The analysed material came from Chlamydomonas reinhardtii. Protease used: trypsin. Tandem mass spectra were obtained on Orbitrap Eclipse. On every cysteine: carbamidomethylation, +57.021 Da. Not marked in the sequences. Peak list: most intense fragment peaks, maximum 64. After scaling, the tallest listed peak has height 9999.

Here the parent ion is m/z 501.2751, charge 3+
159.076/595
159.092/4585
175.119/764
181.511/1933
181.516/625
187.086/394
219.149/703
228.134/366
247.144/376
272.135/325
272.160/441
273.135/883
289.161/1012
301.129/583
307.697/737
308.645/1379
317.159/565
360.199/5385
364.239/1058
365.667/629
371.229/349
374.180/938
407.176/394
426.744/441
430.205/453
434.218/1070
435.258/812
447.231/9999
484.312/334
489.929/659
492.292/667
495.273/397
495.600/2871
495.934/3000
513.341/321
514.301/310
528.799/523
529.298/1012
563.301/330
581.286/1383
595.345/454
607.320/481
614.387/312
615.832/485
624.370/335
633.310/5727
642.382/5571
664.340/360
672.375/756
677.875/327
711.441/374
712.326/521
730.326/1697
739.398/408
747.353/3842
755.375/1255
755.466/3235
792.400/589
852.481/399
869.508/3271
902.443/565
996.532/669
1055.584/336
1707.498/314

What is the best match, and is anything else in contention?
TGLKELINWSANR [very high]

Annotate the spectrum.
{"b2": 159.076, "imm(W)": 159.092, "y1": 175.119, "int IN": 228.134, "y2-NH3": 272.135, "b3": 272.160, "int NW-CO": 273.135, "y2": 289.161, "int NW": 301.129, "y5-NH3++": 308.645, "y5++": 317.159, "y3": 360.199, "y6-NH3++": 365.667, "int LKE": 371.229, "y6++": 374.180, "b8-NH3++": 426.744, "y4-NH3": 430.205, "b8++": 435.258, "y4": 447.231, "int LKEL": 484.312, "parent-H2O+++": 495.273, "parent-NH3+++": 495.600, "parent-NH3+++ isotope": 495.934, "b5": 529.298, "b10-NH3++": 563.301, "y10-NH3++": 607.320, "a6": 614.387, "y10++": 615.832, "b6-H2O": 624.370, "y5": 633.310, "b6": 642.382, "y11++": 672.375, "y6-NH3": 730.326, "y6": 747.353, "b7": 755.466, "b8-NH3": 852.481, "b8": 869.508, "b9": 1055.584}

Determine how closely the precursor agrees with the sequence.
Calculated m/z: 501.2756; error: -0.9 ppm.

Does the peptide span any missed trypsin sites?
1 (after K4).

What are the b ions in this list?
b2, b3, b5, b6, b7, b8 and b9.

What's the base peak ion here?
The peak at m/z 447.231 is y4: the last 4 residues (SANR), charge 1+.